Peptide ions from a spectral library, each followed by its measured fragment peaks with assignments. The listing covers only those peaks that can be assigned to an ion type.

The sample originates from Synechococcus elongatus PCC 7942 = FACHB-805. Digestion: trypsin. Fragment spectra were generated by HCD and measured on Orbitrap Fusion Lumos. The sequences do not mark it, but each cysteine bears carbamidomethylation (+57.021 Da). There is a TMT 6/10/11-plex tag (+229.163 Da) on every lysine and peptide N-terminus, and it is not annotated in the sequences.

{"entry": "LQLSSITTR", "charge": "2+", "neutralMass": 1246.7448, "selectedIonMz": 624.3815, "peaks": [[112.087, 38, "immonium R-17"], [158.093, 10, "y1-17"], [175.119, 49, "y1"], [230.170, 100, "intact tag"], [259.140, 4, "y2-17"], [276.167, 3, "y2"], [315.259, 15, "a1"], [343.255, 19, "b1"], [360.187, 4, "y3-17"], [471.313, 7, "b2"], [584.399, 4, "b3"], [615.373, 8, "precursor-18^2"], [671.430, 3, "b4"], [740.449, 3, "b5-18"], [758.464, 11, "b5"], [871.547, 4, "b6"], [905.506, 12, "y8"], [972.588, 3, "b7"]]}
How sure: 99%

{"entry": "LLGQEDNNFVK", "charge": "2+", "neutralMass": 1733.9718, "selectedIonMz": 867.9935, "peaks": [[120.081, 10, "immonium F"], [186.088, 2, "internal GQ"], [230.171, 100, "intact tag"], [315.260, 27, "a1"], [343.255, 45, "b1"], [376.276, 51, "y1"], [428.345, 6, "a2"], [456.339, 26, "b2"], [475.345, 18, "y2"], [513.360, 11, "b3"], [613.423, 5, "a4"], [622.413, 9, "y3"], [641.419, 10, "b4"], [736.458, 6, "y4"], [742.465, 3, "a5"], [770.461, 9, "b5"], [833.472, 2, "y5-17"], [850.500, 18, "y5"], [858.987, 6, "precursor-18^2"], [859.482, 19, "precursor-17^2"], [885.488, 14, "b6"], [948.507, 2, "y6-17"], [965.527, 7, "y6"], [999.531, 8, "b7"], [1085.589, 5, "a8"], [1094.569, 6, "y7"], [1113.572, 12, "b8"], [1205.595, 2, "y8-17"], [1222.629, 5, "y8"], [1232.637, 3, "a9"], [1233.643, 4, "a9 iso1"], [1260.645, 9, "b9"], [1279.648, 15, "y9"], [1359.714, 8, "b10"], [1375.703, 3, "y10-17"], [1392.729, 14, "y10"]]}
How sure: 99%

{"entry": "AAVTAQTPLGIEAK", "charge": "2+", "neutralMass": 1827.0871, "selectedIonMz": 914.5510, "peaks": [[171.113, 2, "internal AV"], [183.149, 3, "internal PL-28"], [200.103, 2, "internal AQ"], [211.144, 3, "internal PL"], [230.114, 2, "internal QT"], [230.171, 84, "intact tag"], [268.166, 8, "internal PLG"], [273.213, 17, "a1"], [301.151, 5, "internal TAQ"], [301.208, 41, "b1"], [344.250, 16, "a2"], [369.213, 2, "internal TPLG"], [372.245, 76, "b2"], [376.276, 39, "y1"], [381.249, 2, "internal PLGI"], [402.199, 2, "internal TAQT"], [443.318, 20, "a3"], [447.313, 42, "y2"], [471.313, 69, "b3"], [478.803, 2, "y7^2"], [510.292, 5, "internal PLGIE"], [544.367, 5, "a4"], [554.351, 5, "b4-18"], [558.346, 3, "y3-18"], [572.361, 49, "b4"], [576.356, 34, "y3"], [581.327, 2, "internal PLGIEA"], [615.403, 6, "a5"], [625.387, 6, "b5-18"], [643.398, 38, "b5"], [689.440, 11, "y4"], [743.462, 14, "a6"], [746.462, 33, "y5"], [771.457, 56, "b6"], [844.509, 9, "a7"], [854.494, 7, "b7-18"], [859.545, 7, "y6"], [872.505, 59, "b7"], [905.546, 13, "precursor-18^2"], [906.044, 16, "precursor-17^2"], [938.587, 4, "y7-18"], [956.598, 100, "y7"], [1039.635, 2, "y8-18"], [1054.644, 2, "a9"], [1057.646, 27, "y8"], [1082.642, 6, "b9"], [1139.663, 9, "b10"], [1167.701, 2, "y9-18"], [1168.682, 5, "y9-17"], [1185.704, 11, "y9"], [1252.749, 5, "b11"], [1256.741, 15, "y10"], [1339.776, 2, "y11-18"], [1340.779, 2, "y11-18 iso1"], [1357.789, 20, "y11"], [1381.787, 5, "b12"], [1452.824, 3, "b13"], [1456.855, 5, "y12"], [1527.896, 6, "y13"]]}
How sure: 99%

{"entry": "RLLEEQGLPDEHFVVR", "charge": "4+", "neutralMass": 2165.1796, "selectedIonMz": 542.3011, "peaks": [[110.071, 100, "immonium H"], [112.087, 4, "immonium R-17"], [120.081, 22, "immonium F"], [158.093, 7, "y1-17"], [175.119, 34, "y1"], [183.149, 16, "internal LP-28"], [185.092, 6, "internal PD-28"], [186.087, 3, "internal QG"], [211.145, 6, "internal LP"], [213.087, 23, "internal PD"], [219.149, 4, "internal FV-28"], [230.170, 12, "intact tag"], [239.114, 4, "internal EH-28"], [247.144, 4, "internal FV"], [249.099, 10, "internal EH-18"], [257.161, 10, "y2-17"], [267.109, 9, "internal EH"], [274.188, 10, "y2"], [285.135, 4, "internal HF"], [329.195, 24, "y5^2"], [342.130, 9, "internal PDE"], [371.245, 4, "b4^2"], [373.256, 30, "y3"], [384.711, 11, "y6-18^2"], [393.717, 9, "y6^2"], [435.766, 11, "b5^2"], [482.329, 6, "b2-17"], [499.758, 16, "y8^2"], [499.797, 18, "b6^2"], [520.325, 74, "y4"], [528.306, 66, "b7^2"], [538.049, 4, "precursor-17^4"], [549.628, 4, "b12^3"], [584.848, 33, "b8^2"], [595.411, 4, "b3-17"], [657.383, 17, "y5"], [690.888, 45, "b10^2"], [724.457, 4, "b4-17"], [755.409, 17, "b11^2"], [768.416, 4, "y6-18"], [786.425, 8, "y6"], [870.529, 3, "b5"], [901.453, 9, "y7"], [998.505, 14, "y8"], [1027.610, 3, "a7"], [1055.605, 13, "b7"], [1140.694, 6, "a8"], [1168.689, 7, "b8"]]}
How sure: 99%

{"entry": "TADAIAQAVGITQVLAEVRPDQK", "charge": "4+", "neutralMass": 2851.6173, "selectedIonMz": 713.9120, "peaks": [[143.118, 14, "internal AV-28"], [171.113, 9, "internal AV"], [172.108, 8, "internal AQ-28"], [200.103, 41, "internal AQ"], [200.139, 3, "internal QV-28"], [215.139, 2, "internal IT"], [228.135, 7, "internal QV"], [230.114, 16, "internal TQ"], [230.170, 15, "intact tag"], [254.150, 3, "internal GIT-18"], [271.140, 10, "internal AQA"], [272.161, 6, "internal GIT"], [299.172, 3, "internal QAV"], [329.183, 5, "internal TQV"], [376.276, 9, "y1"], [400.220, 3, "internal GITQ"], [402.256, 3, "b2"], [436.761, 3, "y5^2"], [504.335, 23, "y2"], [517.282, 26, "b3"], [550.817, 8, "y7^2"], [560.326, 3, "a4"], [586.336, 18, "y8^2"], [588.319, 94, "b4"], [642.877, 38, "y9^2"], [673.409, 10, "a5"], [692.410, 36, "y10^2"], [701.403, 98, "b5"], [716.415, 13, "y4"], [747.927, 5, "y11-17^2"], [748.430, 6, "y11-17^2 iso1"], [756.440, 34, "y11^2"], [772.440, 66, "b6"], [798.457, 3, "y12-17^2"], [806.964, 65, "y12^2"], [855.491, 4, "y5-17"], [863.506, 16, "y13^2"], [872.509, 4, "y5"], [883.012, 2, "y14-18^2"], [883.509, 5, "y14-17^2"], [892.017, 100, "y14^2"], [900.499, 23, "b7"], [933.047, 3, "y15-17^2"], [941.551, 31, "y15^2"], [971.534, 25, "b8"], [977.070, 17, "y16^2"], [1041.101, 3, "y17^2"], [1070.604, 6, "b9"], [1083.603, 2, "y7-17"], [1100.628, 3, "y7"], [1110.596, 4, "b10-17"], [1127.625, 12, "b10"], [1154.632, 5, "y8-17"], [1171.667, 6, "y8"], [1267.722, 3, "y9-17"], [1284.747, 8, "y9"], [1383.814, 5, "y10"]]}
How sure: 99%

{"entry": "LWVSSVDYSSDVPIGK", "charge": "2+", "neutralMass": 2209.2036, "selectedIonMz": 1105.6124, "peaks": [[136.076, 14, "immonium Y"], [159.092, 3, "immonium W"], [169.133, 2, "internal VP-28"], [171.113, 1, "internal IG"], [183.149, 3, "internal PI-28"], [197.129, 2, "internal VP"], [211.144, 2, "internal PI"], [230.170, 72, "intact tag"], [233.093, 1, "internal YS-18"], [251.103, 1, "internal YS"], [258.160, 3, "internal WV-28"], [268.166, 3, "internal PIG"], [286.155, 3, "internal WV"], [302.135, 2, "internal SVD"], [315.259, 27, "a1"], [343.254, 60, "b1"], [376.275, 15, "y1"], [389.167, 5, "internal SSVD"], [433.297, 40, "y2"], [453.159, 2, "internal DYSS"], [501.338, 9, "a2"], [529.333, 42, "b2"], [546.381, 3, "y3"], [600.407, 9, "a3"], [625.423, 2, "y4-18"], [628.402, 32, "b3"], [643.434, 100, "y4"], [715.434, 15, "b4"], [742.501, 28, "y5"], [774.472, 5, "a5"], [784.457, 5, "b5-18"], [802.465, 16, "b5"], [857.532, 5, "y6"], [873.538, 2, "a6"], [883.521, 3, "b6-18"], [901.528, 7, "b6"], [944.561, 9, "y7"], [1016.561, 29, "b7"], [1031.591, 8, "y8"], [1096.599, 5, "precursor-18^2"], [1179.621, 7, "b8"], [1194.654, 11, "y9"], [1266.656, 5, "b9"], [1309.683, 6, "y10"], [1353.686, 4, "b10"], [1408.752, 4, "y11"], [1450.691, 3, "b11-18"], [1468.715, 30, "b11"], [1495.777, 4, "y12"], [1539.793, 3, "a12"], [1567.780, 16, "b12"], [1582.812, 13, "y13"], [1681.875, 4, "y14"], [1867.962, 4, "y15"]]}
How sure: 99%